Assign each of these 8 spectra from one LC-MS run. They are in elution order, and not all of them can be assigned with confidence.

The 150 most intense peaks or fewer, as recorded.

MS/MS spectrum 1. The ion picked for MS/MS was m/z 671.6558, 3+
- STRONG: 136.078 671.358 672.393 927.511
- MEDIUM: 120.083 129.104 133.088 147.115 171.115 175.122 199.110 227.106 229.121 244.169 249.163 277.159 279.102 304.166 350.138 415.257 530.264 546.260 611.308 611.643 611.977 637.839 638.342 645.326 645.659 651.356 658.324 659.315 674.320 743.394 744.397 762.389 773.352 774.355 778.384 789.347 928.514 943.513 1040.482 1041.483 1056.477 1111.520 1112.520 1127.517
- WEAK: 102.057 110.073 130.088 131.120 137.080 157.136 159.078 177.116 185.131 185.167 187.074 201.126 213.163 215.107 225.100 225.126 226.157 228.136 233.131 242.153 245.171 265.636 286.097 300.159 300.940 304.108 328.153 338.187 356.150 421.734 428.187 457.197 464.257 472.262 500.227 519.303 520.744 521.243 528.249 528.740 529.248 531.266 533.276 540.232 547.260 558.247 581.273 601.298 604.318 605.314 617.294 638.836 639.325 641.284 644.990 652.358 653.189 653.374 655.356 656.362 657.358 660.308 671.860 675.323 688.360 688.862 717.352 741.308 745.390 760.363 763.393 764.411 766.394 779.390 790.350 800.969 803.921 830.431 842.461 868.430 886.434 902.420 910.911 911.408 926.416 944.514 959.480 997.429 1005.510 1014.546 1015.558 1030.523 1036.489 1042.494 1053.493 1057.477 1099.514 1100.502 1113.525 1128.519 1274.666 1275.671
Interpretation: unidentified

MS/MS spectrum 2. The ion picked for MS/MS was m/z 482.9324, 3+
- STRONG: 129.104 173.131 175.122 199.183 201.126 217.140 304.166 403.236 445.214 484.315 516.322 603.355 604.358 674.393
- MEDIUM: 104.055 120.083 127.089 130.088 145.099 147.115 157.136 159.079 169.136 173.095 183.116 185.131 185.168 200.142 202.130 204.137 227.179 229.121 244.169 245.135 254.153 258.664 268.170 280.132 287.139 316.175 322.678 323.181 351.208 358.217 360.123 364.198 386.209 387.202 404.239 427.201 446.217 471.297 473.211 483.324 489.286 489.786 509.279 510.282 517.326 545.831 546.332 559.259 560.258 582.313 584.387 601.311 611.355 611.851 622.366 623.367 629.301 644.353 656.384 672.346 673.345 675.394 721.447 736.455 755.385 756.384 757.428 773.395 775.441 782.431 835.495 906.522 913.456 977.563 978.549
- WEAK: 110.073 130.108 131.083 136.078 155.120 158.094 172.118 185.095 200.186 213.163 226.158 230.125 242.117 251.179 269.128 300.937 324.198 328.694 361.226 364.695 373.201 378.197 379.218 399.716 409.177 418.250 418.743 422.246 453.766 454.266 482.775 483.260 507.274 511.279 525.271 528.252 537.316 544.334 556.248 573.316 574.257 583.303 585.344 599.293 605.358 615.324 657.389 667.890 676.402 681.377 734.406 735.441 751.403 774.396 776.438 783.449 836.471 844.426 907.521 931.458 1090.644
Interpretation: AKFDD(-h2o)ITASLVER [weak] / AKFD(-h2o)DITASLVER [weak]
Ions assigned, taking the likeliest candidate: 120.08 (immonium F) | 131.08 (int(AS-CO)) | 145.10 (int(TA-CO)) | 158.09 (y1-NH3) | 159.08 (int(AS)) | 173.10 (int(TA)) | 173.13 (int(SL-CO)) | 175.12 (y1) | 183.12 (b2-NH3) | 185.17 (int(LV-CO)) | 200.14 (b2) | 201.13 (int(SL)) | 202.13 (int(SL)+i) | 213.16 (int(LV)) | 229.12 (int(VE)) | 230.13 (int(VE)+i) | 258.66 (y4²⁺) | 280.13 (b5²⁺) | 287.14 (y2-NH3) | 304.17 (y2) | 328.69 (y6-H2O²⁺) | 360.12 (int(FDD(-h2o))) | 378.20 (b7-H2O²⁺) | 379.22 (y7-H2O²⁺) | 386.21 (y3-NH3) | 387.20 (b7²⁺) | 403.24 (y3) | 404.24 (y3+i) | 445.21 (b4-NH3) | 446.22 (b4-NH3+i) | 473.21 (int(FDD(-h2o)I)) | 516.32 (y4) | 517.33 (y4+i) | 559.26 (b5) | 560.26 (b5+i) | 585.34 (y5-H2O) | 603.36 (y5) | 604.36 (y5+i) | 605.36 (y5+2i) | 615.32 (y11-H2O²⁺) | 644.35 (a6) | 656.38 (y6-H2O) | 657.39 (y6-H2O+i) | 672.35 (b6) | 673.35 (b6+i) | 674.39 (y6) | 675.39 (y6+i) | 676.40 (y6+2i) | 755.39 (b7-H2O) | 756.38 (b7-H2O+i) | 757.43 (y7-H2O) | 773.40 (b7) | 774.40 (b7+i) | 775.44 (y7) | 776.44 (y7+i) | 844.43 (b8) | 913.46 (b9-H2O) | 931.46 (b9)

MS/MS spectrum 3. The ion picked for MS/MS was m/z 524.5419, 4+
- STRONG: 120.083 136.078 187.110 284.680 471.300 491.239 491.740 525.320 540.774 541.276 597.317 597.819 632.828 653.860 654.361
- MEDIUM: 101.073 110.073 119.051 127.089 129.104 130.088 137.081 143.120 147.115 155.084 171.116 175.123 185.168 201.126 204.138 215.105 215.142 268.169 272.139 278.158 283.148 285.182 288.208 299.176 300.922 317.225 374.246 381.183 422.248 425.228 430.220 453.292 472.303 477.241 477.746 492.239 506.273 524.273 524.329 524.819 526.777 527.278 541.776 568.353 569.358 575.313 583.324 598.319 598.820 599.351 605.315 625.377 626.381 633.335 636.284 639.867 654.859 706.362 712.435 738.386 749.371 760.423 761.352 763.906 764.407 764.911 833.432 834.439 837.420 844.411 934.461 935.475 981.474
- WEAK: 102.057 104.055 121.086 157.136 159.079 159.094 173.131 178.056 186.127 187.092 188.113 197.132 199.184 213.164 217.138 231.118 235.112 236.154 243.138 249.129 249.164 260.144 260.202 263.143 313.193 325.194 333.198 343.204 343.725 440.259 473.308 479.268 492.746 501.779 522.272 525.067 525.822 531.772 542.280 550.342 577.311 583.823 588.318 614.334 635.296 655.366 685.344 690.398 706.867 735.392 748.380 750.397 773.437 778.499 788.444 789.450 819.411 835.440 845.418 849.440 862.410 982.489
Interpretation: MRQEALDHVLLYGPPGLGK picked at isotope +1 [very strong]
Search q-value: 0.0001
Stretches of unproven order: M1-D7
Ions assigned: 101.07 (immonium Q) | 102.06 (immonium E) | 104.06 (immonium M) | 110.07 (immonium H) | 127.09 (int(GP-CO)) | 129.10 (y1-H2O) | 130.09 (y1-NH3) | 136.08 (immonium Y) | 137.08 (immonium Y+i) | 143.12 (int(GL-CO)) | 147.12 (y1) | 155.08 (int(GP)) | 171.12 (int(GL)) | 185.17 (int(VL-CO)) | 186.13 (y2-H2O) | 187.11 (y2-NH3) | 188.11 (y2-NH3+i) | 204.14 (y2) | 213.16 (int(VL)) | 236.15 (y5²⁺) | 268.17 (int(PGL)) | 284.68 (y6²⁺) | 285.18 (y6²⁺+i) | 313.19 (y7²⁺) | 317.23 (y3) | 325.19 (int(PGLG)) | 374.25 (y4) | 422.25 (int(PPGLG)) | 471.30 (y5) | 472.30 (y5+i) | 473.31 (y5+2i) | 491.24 (b8²⁺) | 491.74 (b8²⁺+i) | 492.24 (b8²⁺+2i) | 492.75 (b8²⁺+3i) | 531.77 (b9-H2O²⁺) | 540.77 (b9²⁺) | 541.28 (b9²⁺+i) | 541.78 (b9²⁺+2i) | 542.28 (b9²⁺+3i) | 568.35 (y6) | 569.36 (y6+i) | 588.32 (b10-H2O²⁺) | 597.32 (b10²⁺) | 597.82 (b10²⁺+i) | 598.32 (b10²⁺+2i) | 598.82 (b10²⁺+3i) | 625.38 (y7) | 626.38 (y7+i) | 653.86 (b11²⁺) | 654.36 (b11²⁺+i) | 654.86 (b11²⁺+2i) | 655.37 (b11²⁺+3i) | 735.39 (b12²⁺) | 763.91 (b13²⁺) | 764.41 (b13²⁺+i) | 764.91 (b13²⁺+2i) | 788.44 (y8) | 789.45 (y8+i) | 844.41 (b7) | 845.42 (b7+i) | 981.47 (b8)

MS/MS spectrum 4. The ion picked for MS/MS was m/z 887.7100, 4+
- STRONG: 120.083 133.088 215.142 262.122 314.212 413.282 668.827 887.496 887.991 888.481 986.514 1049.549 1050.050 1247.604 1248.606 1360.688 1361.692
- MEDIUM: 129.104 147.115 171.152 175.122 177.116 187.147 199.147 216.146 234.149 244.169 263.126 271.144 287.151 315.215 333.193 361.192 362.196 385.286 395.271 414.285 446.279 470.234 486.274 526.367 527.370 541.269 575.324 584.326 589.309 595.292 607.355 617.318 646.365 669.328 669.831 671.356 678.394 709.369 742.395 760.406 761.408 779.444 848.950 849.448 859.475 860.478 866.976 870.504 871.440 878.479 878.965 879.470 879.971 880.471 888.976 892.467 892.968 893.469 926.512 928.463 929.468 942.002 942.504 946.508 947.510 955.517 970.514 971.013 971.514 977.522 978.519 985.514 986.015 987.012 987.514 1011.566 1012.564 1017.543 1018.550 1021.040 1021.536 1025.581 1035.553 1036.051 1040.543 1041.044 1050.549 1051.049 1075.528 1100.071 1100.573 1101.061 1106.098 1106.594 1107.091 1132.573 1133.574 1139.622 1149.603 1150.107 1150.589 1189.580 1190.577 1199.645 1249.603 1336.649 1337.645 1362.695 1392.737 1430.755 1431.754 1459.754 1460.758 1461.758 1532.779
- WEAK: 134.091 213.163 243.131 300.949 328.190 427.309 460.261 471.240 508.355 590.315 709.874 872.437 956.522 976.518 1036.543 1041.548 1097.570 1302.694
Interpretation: RNAELSAEGFNFIGTGVSGGEEGALKGPAIMPGGQK picked at isotope +1 [very strong]
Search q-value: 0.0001
Stretches of unproven order: R1-L5, G19-K26, G27-I30, P32-Q35
Ions assigned: 120.08 (immonium F) | 129.10 (y1-H2O) | 147.12 (y1) | 486.27 (y5) | 584.33 (b5) | 595.29 (b11²⁺) | 617.32 (y6) | 668.83 (b12²⁺) | 669.33 (b12²⁺+i) | 669.83 (b12²⁺+2i) | 671.36 (b6) | 742.40 (b7) | 848.95 (y18²⁺) | 849.45 (y18²⁺+i) | 871.44 (b8) | 872.44 (b8+i) | 892.47 (y19²⁺) | 892.97 (y19²⁺+i) | 893.47 (y19²⁺+2i) | 928.46 (b9) | 929.47 (b9+i) | 942.00 (y20²⁺) | 942.50 (y20²⁺+i) | 955.52 (y10) | 956.52 (y10+i) | 970.51 (y21²⁺) | 971.01 (y21²⁺+i) | 971.51 (y21²⁺+2i) | 1021.04 (y22²⁺) | 1021.54 (y22²⁺+i) | 1040.54 (y23-H2O²⁺) | 1041.04 (y23-H2O²⁺+i) | 1041.55 (y23-H2O²⁺+2i) | 1049.55 (y23²⁺) | 1050.05 (y23²⁺+i) | 1050.55 (y23²⁺+2i) | 1051.05 (y23²⁺+3i) | 1075.53 (b10) | 1097.57 (y24-NH3²⁺) | 1106.10 (y24²⁺) | 1106.59 (y24²⁺+i) | 1107.09 (y24²⁺+2i) | 1189.58 (b11) | 1190.58 (b11+i) | 1336.65 (b12) | 1337.65 (b12+i)

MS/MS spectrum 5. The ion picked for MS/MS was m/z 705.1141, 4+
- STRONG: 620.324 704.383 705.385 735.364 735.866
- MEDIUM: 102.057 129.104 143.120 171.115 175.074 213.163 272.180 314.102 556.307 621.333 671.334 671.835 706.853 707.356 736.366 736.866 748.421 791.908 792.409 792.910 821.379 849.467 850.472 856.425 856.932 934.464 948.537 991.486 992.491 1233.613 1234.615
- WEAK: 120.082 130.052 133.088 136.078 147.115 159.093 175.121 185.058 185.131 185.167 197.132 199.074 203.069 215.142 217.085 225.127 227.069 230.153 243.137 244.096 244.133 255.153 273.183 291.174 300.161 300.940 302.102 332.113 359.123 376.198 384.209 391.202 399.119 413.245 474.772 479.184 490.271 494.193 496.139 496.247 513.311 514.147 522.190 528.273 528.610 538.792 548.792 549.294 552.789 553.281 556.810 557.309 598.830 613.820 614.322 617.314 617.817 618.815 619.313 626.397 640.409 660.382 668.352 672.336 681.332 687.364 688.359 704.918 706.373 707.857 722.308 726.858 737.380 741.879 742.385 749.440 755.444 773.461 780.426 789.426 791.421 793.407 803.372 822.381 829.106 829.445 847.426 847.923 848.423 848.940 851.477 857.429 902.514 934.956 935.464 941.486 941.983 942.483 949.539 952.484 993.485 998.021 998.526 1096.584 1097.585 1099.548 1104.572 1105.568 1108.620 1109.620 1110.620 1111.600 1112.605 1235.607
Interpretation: DSEFDKVLGLELGADDYVTKPFSNR picked at isotope +2 [very strong]
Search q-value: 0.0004
Stretches of unproven order: D1-S2, D5-K6, P21-F22, S23-N24
Ions assigned: 102.06 (immonium E) | 120.08 (immonium F) | 136.08 (immonium Y) | 143.12 (int(LG-CO)) | 171.12 (int(LG)) | 175.07 (a2) | 175.12 (y1) | 185.06 (b2-H2O) | 185.17 (int(VL-CO)) | 199.07 (int(SE-H2O)) | 203.07 (b2) | 213.16 (int(VL)) | 215.14 (int(LE-CO)) | 217.09 (int(SE)) | 225.13 (int(LE-H2O)) | 230.15 (int(TK)) | 243.14 (int(LE)) | 244.10 (int(GAD)) | 244.13 (int(DK)) | 300.16 (int(GLE)) | 302.10 (int(ADD)) | 314.10 (b3-H2O) | 332.11 (b3) | 359.12 (int(GADD)) | 376.20 (y3) | 391.20 (int(FDK)) | 413.25 (int(LGLE)) | 474.77 (y8²⁺) | 479.18 (b4) | 490.27 (int(FDKV)) | 496.25 (b9²⁺) | 528.27 (y14³⁺) | 528.61 (y14³⁺+i) | 552.79 (b10²⁺) | 556.31 (y9²⁺) | 556.81 (y9²⁺+i) | 557.31 (y9²⁺+2i) | 613.82 (y10²⁺) | 614.32 (y10²⁺+i) | 617.31 (b11²⁺) | 617.82 (b11²⁺+i) | 620.32 (y5) | 621.33 (y5+i) | 671.33 (y11²⁺) | 671.84 (y11²⁺+i) | 672.34 (y11²⁺+2i) | 706.85 (y12²⁺) | 707.36 (y12²⁺+i) | 707.86 (y12²⁺+2i) | 722.31 (b6) | 726.86 (y13-NH3²⁺) | 735.36 (y13²⁺) | 735.87 (y13²⁺+i) | 736.37 (y13²⁺+2i) | 736.87 (y13²⁺+3i) | 748.42 (y6) | 791.91 (y14²⁺) | 792.41 (y14²⁺+i) | 792.91 (y14²⁺+2i) | 793.41 (y14²⁺+3i) | 803.37 (b7-H2O) | 821.38 (b7) | 822.38 (b7+i) | 847.43 (y15-H2O²⁺) | 847.92 (y15-H2O²⁺+i) | 848.42 (y15-H2O²⁺+2i) | 849.47 (y7) | 850.47 (y7+i) | 851.48 (y7+2i) | 856.43 (y15²⁺) | 856.93 (y15²⁺+i) | 857.43 (y15²⁺+2i) | 934.46 (b8) | 935.46 (b8+i) | 941.49 (y17²⁺) | 941.98 (y17²⁺+i) | 942.48 (y17²⁺+2i) | 948.54 (y8) | 949.54 (y8+i) | 991.49 (b9) | 992.49 (b9+i) | 998.02 (y18²⁺) | 998.53 (y18²⁺+i) | 1104.57 (b10) | 1105.57 (b10+i) | 1111.60 (y9) | 1112.61 (y9+i) | 1233.61 (b11) | 1234.62 (b11+i)

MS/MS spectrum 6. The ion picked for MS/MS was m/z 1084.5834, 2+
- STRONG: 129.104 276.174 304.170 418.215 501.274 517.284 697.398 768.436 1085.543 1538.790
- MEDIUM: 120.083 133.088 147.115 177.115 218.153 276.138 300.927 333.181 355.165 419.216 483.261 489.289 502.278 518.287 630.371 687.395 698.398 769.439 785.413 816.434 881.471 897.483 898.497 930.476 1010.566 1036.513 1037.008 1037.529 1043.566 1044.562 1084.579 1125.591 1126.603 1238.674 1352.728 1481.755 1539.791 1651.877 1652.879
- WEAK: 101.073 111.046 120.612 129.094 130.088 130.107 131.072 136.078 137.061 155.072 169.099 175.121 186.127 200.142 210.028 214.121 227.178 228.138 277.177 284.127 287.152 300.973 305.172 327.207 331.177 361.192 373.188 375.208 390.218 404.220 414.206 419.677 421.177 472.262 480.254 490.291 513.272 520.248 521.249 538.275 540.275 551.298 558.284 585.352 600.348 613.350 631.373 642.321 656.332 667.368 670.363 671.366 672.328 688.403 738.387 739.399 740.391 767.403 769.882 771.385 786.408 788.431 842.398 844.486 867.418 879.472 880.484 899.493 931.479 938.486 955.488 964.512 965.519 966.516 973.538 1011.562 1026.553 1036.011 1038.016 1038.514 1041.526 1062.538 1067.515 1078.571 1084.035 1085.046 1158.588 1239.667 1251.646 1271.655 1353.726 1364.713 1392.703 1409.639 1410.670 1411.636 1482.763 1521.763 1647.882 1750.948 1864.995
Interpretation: (cam)-VFNVLGENIDLEAPVPADAK [moderate]
Ions assigned: 120.08 (immonium F) | 129.10 (a1) | 130.09 (y1-NH3) | 130.11 (a1+i) | 147.12 (y1) | 169.10 (int(AP)) | 186.13 (int(NV-CO)) | 200.14 (y2-H2O) | 214.12 (int(NV)) | 218.15 (y2) | 228.14 (int(NI)) | 276.17 (a2) | 277.18 (a2+i) | 284.13 (int(PAD)) | 304.17 (b2) | 305.17 (b2+i) | 327.21 (int(NVL)) | 333.18 (y3) | 355.17 (int(PADA)) | 361.19 (int(FNV)) | 390.22 (a3) | 404.22 (y4) | 414.21 (int(LGEN)) | 418.22 (b3) | 419.22 (b3+i) | 480.25 (int(PVPAD)) | 483.26 (y5-H2O) | 489.29 (a4) | 490.29 (a4+i) | 501.27 (y5) | 502.28 (y5+i) | 517.28 (b4) | 518.29 (b4+i) | 600.35 (y6) | 630.37 (b5) | 631.37 (b5+i) | 670.36 (b6-NH3) | 687.40 (b6) | 688.40 (b6+i) | 697.40 (y7) | 698.40 (y7+i) | 768.44 (y8) | 769.44 (y8+i) | 816.43 (b7) | 879.47 (y9-H2O) | 897.48 (y9) | 930.48 (b8) | 931.48 (b8+i) | 1010.57 (y10) | 1011.56 (y10+i) | 1043.57 (b9) | 1044.56 (b9+i) | 1084.58 (p²⁺) | 1125.59 (y11) | 1126.60 (y11+i) | 1158.59 (b10) | 1238.67 (y12) | 1239.67 (y12+i) | 1352.73 (y13) | 1353.73 (y13+i) | 1521.76 (y15-NH3) | 1538.79 (y15) | 1539.79 (y15+i) | 1651.88 (y16) | 1652.88 (y16+i) | 1750.95 (y17) | 1865.00 (y18)

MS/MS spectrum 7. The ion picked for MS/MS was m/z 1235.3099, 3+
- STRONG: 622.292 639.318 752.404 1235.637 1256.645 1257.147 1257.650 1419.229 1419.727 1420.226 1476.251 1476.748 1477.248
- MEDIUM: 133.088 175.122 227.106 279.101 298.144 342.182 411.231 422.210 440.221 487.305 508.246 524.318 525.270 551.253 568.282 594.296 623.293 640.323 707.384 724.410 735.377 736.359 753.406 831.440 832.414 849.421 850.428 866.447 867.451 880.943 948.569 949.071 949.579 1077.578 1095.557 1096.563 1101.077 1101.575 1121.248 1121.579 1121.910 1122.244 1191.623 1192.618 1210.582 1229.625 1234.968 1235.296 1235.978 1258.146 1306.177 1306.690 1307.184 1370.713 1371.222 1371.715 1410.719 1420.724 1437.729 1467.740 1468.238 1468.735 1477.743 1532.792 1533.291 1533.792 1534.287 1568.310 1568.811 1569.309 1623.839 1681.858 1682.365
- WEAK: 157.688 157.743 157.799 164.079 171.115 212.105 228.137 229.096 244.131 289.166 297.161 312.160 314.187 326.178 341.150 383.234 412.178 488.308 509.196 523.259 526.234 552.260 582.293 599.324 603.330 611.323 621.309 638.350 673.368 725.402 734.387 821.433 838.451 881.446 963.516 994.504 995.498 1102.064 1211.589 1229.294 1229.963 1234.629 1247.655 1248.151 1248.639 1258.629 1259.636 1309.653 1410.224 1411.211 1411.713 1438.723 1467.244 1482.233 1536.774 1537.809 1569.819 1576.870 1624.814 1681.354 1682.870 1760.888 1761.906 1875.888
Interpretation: LGGNPEAINPEVPVDLVIDHSVQVDTYGTADALQR picked at isotope +1 [very strong]
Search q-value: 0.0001
Stretches of unproven order: L1-G2, P5-E6, P13-D15, L16-I18, H20-S21, G28-T29, A30-D31, A32-Q34
Ions assigned: 171.12 (b2) | 175.12 (y1) | 212.11 (int(NP)) | 227.11 (int(PE)) | 228.14 (b3) | 229.10 (int(GGN)) | 298.14 (int(PEA)) | 312.16 (int(PVD)) | 314.19 (a4) | 341.15 (int(NPE)) | 342.18 (b4) | 411.23 (int(PEAI)) | 422.21 (b5-NH3) | 440.22 (int(NPEV)) | 487.31 (y4) | 488.31 (y4+i) | 524.32 (int(PVDLV)) | 525.27 (int(PEAIN)) | 551.25 (b6-NH3) | 552.26 (b6-NH3+i) | 568.28 (b6) | 611.32 (a7) | 621.31 (b7-H2O) | 622.29 (b7-NH3) | 623.29 (b7-NH3+i) | 639.32 (b7) | 640.32 (b7+i) | 673.37 (y6) | 724.41 (a8) | 734.39 (b8-H2O) | 735.38 (b8-NH3) | 752.40 (b8) | 753.41 (b8+i) | 831.44 (y8) | 838.45 (a9) | 849.42 (b9-NH3) | 850.43 (b9-NH3+i) | 866.45 (b9) | 867.45 (b9+i) | 880.94 (y16²⁺) | 881.45 (y16²⁺+i) | 963.52 (b10) | 994.50 (y9) | 1095.56 (y10) | 1096.56 (y10+i) | 1101.08 (y20²⁺) | 1101.58 (y20²⁺+i) | 1191.62 (b12) | 1192.62 (b12+i) | 1210.58 (y11) | 1211.59 (y11+i) | 1229.29 (p-NH3³⁺) | 1229.63 (p-NH3³⁺+i) | 1229.96 (p-NH3³⁺+2i) | 1234.97 (p³⁺) | 1235.30 (p³⁺+i) | 1235.64 (p³⁺+2i) | 1235.98 (p³⁺+3i) | 1247.66 (y23-H2O²⁺) | 1248.15 (y23-H2O²⁺+i) | 1256.65 (y23²⁺) | 1257.15 (y23²⁺+i) | 1257.65 (y23²⁺+2i) | 1258.15 (y23²⁺+3i) | 1306.18 (y24²⁺) | 1306.69 (y24²⁺+i) | 1307.18 (y24²⁺+2i) | 1309.65 (y12) | 1370.71 (y25²⁺) | 1371.22 (y25²⁺+i) | 1371.72 (y25²⁺+2i) | 1410.22 (y26-H2O²⁺) | 1410.72 (y26-H2O²⁺+i) | 1411.21 (y26-H2O²⁺+2i) | 1411.71 (y26-H2O²⁺+3i) | 1419.23 (y26²⁺) | 1419.73 (y26²⁺+i) | 1420.23 (y26²⁺+2i) | 1420.72 (y26²⁺+3i) | 1437.73 (y13) | 1438.72 (y13+i) | 1467.24 (y27-H2O²⁺) | 1467.74 (y27-NH3²⁺) | 1468.24 (y27-NH3²⁺+i) | 1468.74 (y27-NH3²⁺+2i) | 1476.25 (y27²⁺) | 1476.75 (y27²⁺+i) | 1477.25 (y27²⁺+2i) | 1477.74 (y27²⁺+3i) | 1532.79 (y28²⁺) | 1533.29 (y28²⁺+i) | 1533.79 (y28²⁺+2i) | 1534.29 (y28²⁺+3i) | 1536.77 (y14) | 1568.31 (y29²⁺) | 1568.81 (y29²⁺+i) | 1569.31 (y29²⁺+2i) | 1569.82 (y29²⁺+3i) | 1623.84 (y30-H2O²⁺) | 1681.35 (y31²⁺) | 1681.86 (y31²⁺+i) | 1682.37 (y31²⁺+2i) | 1682.87 (y31²⁺+3i) | 1760.89 (y16) | 1761.91 (y16+i) | 1875.89 (y17)

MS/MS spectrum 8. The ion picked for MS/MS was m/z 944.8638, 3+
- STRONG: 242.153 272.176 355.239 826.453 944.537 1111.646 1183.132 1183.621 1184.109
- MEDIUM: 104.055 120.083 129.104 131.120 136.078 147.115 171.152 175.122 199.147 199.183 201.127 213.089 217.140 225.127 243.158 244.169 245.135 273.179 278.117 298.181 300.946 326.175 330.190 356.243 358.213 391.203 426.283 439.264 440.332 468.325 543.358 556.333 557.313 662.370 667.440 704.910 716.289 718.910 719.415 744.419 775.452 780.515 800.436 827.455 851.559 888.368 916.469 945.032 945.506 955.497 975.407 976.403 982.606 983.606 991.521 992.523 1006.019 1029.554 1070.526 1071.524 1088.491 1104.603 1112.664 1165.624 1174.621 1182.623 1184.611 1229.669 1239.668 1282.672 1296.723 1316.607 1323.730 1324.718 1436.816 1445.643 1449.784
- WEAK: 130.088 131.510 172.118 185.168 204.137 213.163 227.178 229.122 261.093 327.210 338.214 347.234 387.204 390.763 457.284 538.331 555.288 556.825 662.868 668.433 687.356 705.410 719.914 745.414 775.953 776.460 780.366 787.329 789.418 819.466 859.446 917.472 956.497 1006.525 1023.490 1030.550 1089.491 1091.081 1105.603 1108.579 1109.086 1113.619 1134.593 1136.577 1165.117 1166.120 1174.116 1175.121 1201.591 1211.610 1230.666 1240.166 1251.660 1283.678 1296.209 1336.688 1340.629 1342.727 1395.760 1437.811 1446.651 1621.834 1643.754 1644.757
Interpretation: RVAIAGVLAMEPDILVLDEPTAGLDPR picked at isotope +1 [very strong]
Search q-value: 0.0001
Stretches of unproven order: R1-V7, P12-D13, V16-L17, P20-A22, G23-L24
Ions assigned: 104.06 (immonium M) | 120.08 (b2-NH3²⁺) | 175.12 (y1) | 242.15 (int(IAG)) | 243.16 (int(IAG)+i) | 272.18 (y2) | 273.18 (y2+i) | 326.18 (int(PDI)) | 355.24 (int(VAIA)) | 356.24 (int(VAIA)+i) | 387.20 (y3) | 390.76 (b8²⁺) | 426.28 (b9²⁺) | 439.26 (int(PDIL)) | 538.33 (int(PDILV)) | 555.29 (int(PTAGLD)) | 557.31 (y5) | 662.37 (b13²⁺) | 662.87 (b13²⁺+i) | 667.44 (b7) | 718.91 (b14²⁺) | 719.42 (b14²⁺+i) | 719.91 (b14²⁺+2i) | 775.45 (b15²⁺) | 775.95 (b15²⁺+i) | 776.46 (b15²⁺+2i) | 780.52 (b8) | 826.45 (y8) | 827.46 (y8+i) | 851.56 (b9) | 955.50 (y9) | 956.50 (y9+i) | 982.61 (b10) | 983.61 (b10+i) | 1070.53 (y10) | 1071.52 (y10+i) | 1111.65 (b11) | 1282.67 (y12) | 1283.68 (y12+i) | 1323.73 (b13) | 1395.76 (y13) | 1436.82 (b14) | 1437.81 (b14+i)

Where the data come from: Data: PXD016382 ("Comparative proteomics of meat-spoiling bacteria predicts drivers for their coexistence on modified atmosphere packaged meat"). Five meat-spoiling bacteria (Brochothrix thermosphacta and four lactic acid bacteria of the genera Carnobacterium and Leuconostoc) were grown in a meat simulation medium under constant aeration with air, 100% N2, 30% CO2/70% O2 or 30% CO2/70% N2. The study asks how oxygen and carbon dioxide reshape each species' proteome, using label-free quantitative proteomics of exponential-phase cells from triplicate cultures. Protease used: trypsin. Data were collected with HCD fragmentation on Q Exactive HF-X.